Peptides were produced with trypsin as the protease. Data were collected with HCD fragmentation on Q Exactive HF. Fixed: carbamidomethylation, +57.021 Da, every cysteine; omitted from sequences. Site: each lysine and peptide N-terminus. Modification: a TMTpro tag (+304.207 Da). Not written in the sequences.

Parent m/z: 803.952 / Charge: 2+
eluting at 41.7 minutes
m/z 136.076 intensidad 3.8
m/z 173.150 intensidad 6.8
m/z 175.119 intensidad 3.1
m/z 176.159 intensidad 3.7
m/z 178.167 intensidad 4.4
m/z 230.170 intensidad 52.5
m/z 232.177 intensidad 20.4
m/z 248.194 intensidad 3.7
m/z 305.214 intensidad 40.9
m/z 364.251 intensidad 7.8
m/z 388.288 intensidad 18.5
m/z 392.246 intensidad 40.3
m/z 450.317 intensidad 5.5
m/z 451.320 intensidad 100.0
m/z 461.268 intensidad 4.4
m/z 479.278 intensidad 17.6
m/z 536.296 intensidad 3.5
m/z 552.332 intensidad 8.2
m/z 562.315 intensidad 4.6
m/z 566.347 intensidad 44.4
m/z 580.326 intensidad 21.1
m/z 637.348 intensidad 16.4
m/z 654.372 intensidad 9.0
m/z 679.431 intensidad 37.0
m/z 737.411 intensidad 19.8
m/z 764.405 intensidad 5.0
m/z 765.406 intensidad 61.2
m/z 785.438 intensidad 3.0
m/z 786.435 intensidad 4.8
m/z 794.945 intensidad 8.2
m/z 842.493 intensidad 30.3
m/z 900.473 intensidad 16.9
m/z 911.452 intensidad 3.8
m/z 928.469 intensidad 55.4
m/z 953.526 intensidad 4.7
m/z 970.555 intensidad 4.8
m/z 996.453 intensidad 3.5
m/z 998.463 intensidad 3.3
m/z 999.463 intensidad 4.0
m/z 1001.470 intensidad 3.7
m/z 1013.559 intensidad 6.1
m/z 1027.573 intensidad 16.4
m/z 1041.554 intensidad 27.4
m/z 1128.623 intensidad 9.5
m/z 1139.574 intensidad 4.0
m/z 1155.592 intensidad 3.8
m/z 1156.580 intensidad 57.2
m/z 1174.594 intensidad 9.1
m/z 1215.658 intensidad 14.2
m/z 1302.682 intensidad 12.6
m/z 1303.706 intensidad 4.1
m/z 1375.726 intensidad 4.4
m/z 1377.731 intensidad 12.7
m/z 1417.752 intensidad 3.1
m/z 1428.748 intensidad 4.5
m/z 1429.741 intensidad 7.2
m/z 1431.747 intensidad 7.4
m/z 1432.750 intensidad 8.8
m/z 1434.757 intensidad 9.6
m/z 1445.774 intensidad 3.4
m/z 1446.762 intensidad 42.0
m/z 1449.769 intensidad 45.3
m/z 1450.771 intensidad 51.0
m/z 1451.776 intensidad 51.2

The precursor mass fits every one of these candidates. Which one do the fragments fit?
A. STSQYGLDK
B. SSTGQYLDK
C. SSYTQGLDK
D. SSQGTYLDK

Select B (SSTGQYLDK).

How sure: confident, 99%
Interpreted peaks: 136.076 = imm Y, 305.214 = whole tag, 364.251 = a1, 392.246 = b1, 451.320 = y1, 461.268 = b2-H2O, 479.278 = b2, 552.332 = a3, 562.315 = b3-H2O, 566.347 = y2, 580.326 = b3, 637.348 = b4, 679.431 = y3, 737.411 = a5, 765.406 = b5, 794.945 = p-H2O^2, 842.493 = y4, 900.473 = a6, 928.469 = b6, 953.526 = y5-NH3, 970.555 = y5, 1013.559 = a7, 1027.573 = y6, 1041.554 = b7, 1128.623 = y7, 1156.580 = b8, 1215.658 = y8